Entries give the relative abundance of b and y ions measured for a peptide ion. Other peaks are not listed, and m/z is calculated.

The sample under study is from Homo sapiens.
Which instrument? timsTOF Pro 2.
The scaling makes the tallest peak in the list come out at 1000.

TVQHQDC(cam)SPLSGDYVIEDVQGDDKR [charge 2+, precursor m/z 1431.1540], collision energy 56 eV
594.299|781 (b5)
817.416|844 (y7)
869.357|729 (b7)
932.443|1000 (y8)
956.389|250 (b8)

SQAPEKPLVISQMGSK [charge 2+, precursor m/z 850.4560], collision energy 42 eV
234.145|610 (y2)
287.135|456 (b3)
291.166|490 (y3)
422.207|614 (y4)
513.230|282 (b5)
637.297|645 (y6)
641.325|498 (b6)
738.378|239 (b7)
750.381|475 (y7)
849.450|228 (y8)
851.462|1000 (b8)
1059.587|494 (y10)
1063.615|235 (b10)
1150.647|390 (b11)
1187.682|224 (y11)
1316.724|290 (y12)
1413.777|309 (y13)

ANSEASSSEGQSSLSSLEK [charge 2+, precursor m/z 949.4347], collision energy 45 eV
273.119|322 (b3)
402.162|444 (b4)
473.199|532 (b5)
476.271|458 (y4)
560.231|751 (b6)
563.304|293 (y5)
647.263|478 (b7)
676.388|263 (y6)
763.420|1000 (y7)
850.452|400 (y8)
978.510|390 (y9)
1035.532|493 (y10)
1135.450|176 (b12)
1164.574|312 (y11)
1335.566|195 (b14)
1338.638|205 (y13)
1425.670|215 (y14)
1496.708|185 (y15)

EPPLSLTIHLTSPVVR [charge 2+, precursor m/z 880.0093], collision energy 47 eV
227.103|211 (b2)
274.187|190 (y2)
324.155|237 (b3)
373.256|170 (y3)
437.239|221 (b4)
470.309|597 (y4)
524.271|272 (b5)
557.341|460 (y5)
637.356|278 (b6)
658.388|1000 (y6)
738.403|309 (b7)
771.472|781 (y7)
851.487|391 (b8)
908.531|953 (y8)
988.546|213 (b9)
1021.615|652 (y9)
1101.630|135 (b10)
1122.663|566 (y10)
1202.678|63 (b11)
1235.747|260 (y11)
1322.779|215 (y12)
1435.863|117 (y13)
1532.916|161 (y14)

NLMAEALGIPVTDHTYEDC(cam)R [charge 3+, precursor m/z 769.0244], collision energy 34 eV
335.150|272 (y2)
359.175|202 (b3)
630.292|213 (b6)
648.270|235 (y10²⁺)
696.796|448 (y11²⁺)
781.849|1000 (y13²⁺)
800.397|383 (b8)
873.909|261 (y15²⁺)
938.431|148 (y16²⁺)
973.949|409 (y17²⁺)
1039.469|100 (y18²⁺)
1095.416|70 (y8)
1196.464|159 (y9)
1392.585|161 (y11)

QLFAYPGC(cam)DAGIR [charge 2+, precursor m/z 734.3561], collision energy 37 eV
242.150|398 (b2)
288.203|312 (y2)
389.218|405 (b3)
416.262|339 (y4)
460.255|325 (b4)
623.319|35 (b5)
748.341|263 (y7)
845.393|1000 (y8)
1008.457|571 (y9)
1079.494|201 (y10)
1226.562|221 (y11)

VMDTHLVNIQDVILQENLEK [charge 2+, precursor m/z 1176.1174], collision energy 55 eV
447.191|850 (b4)
503.282|400 (y4)
584.250|763 (b5)
632.325|256 (y5)
697.334|675 (b6)
760.384|331 (y6)
796.402|1000 (b7)
873.468|744 (y7)
910.445|300 (b8)
986.552|213 (y8)
1023.529|300 (b9)

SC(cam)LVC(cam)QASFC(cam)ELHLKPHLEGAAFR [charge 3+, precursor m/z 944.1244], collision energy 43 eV
248.070|342 (b2)
322.187|152 (y2)
361.154|860 (b3)
460.222|482 (b4)
499.264|406 (y9²⁺)
521.283|558 (y5)
563.312|311 (y10²⁺)
619.854|646 (y11²⁺)
620.253|290 (b5)
650.326|332 (y6)
688.383|348 (y12²⁺)
744.925|463 (y13²⁺)
748.312|473 (b6)
763.410|457 (y7)
809.447|552 (y14²⁺)
819.349|503 (b7)
853.378|564 (b14²⁺)
889.462|418 (y15²⁺)
900.469|344 (y8)
906.381|177 (b8)
962.996|552 (y16²⁺)
965.952|159 (b16²⁺)
997.521|625 (y9)
1006.512|448 (y17²⁺)
1042.031|399 (y18²⁺)
1106.060|479 (y19²⁺)
1125.616|238 (y10)
1186.075|1000 (y20²⁺)
1235.609|281 (y21²⁺)
1238.700|174 (y11)
1292.152|667 (y22²⁺)
1488.843|219 (y13)
1592.665|67 (b13)

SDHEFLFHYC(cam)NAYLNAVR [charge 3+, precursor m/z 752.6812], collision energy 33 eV
469.168|743 (b4)
507.227|625 (b8²⁺)
572.352|456 (y5)
588.759|485 (b9²⁺)
616.236|620 (b5)
668.774|404 (b10²⁺)
690.828|585 (y11²⁺)
729.320|474 (b6)
735.415|661 (y6)
761.314|515 (b12²⁺)
764.362|567 (y12²⁺)
806.452|825 (y7)
876.389|462 (b7)
899.388|1000 (b14²⁺)
920.495|491 (y8)
991.928|544 (b16²⁺)
1013.448|450 (b8)
1080.526|655 (y9)

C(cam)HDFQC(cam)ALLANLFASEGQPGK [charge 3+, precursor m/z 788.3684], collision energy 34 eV
301.187|469 (y3)
413.124|358 (b3)
429.246|305 (y4)
460.163|398 (b7²⁺)
516.705|591 (b8²⁺)
560.192|466 (b4)
573.247|290 (b9²⁺)
615.310|215 (y6)
665.787|1000 (b11²⁺)
688.251|165 (b5)
702.342|699 (y7)
722.329|358 (b12²⁺)
773.379|254 (y8)
831.382|254 (b14²⁺)
919.319|276 (b7)
920.447|376 (y9)
1032.403|466 (b8)
1033.531|430 (y10)
1145.487|301 (b9)
1147.574|179 (y11)
1218.611|290 (y12)

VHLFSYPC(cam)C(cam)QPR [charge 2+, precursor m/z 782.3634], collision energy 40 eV
237.135|646 (b2)
350.219|1000 (b3)
497.287|697 (b4)
584.319|692 (b5)
720.292|379 (y5)
747.382|251 (b6)
817.344|584 (y6)
980.408|215 (y7)
1067.440|338 (y8)
1214.508|431 (y9)
1327.592|436 (y10)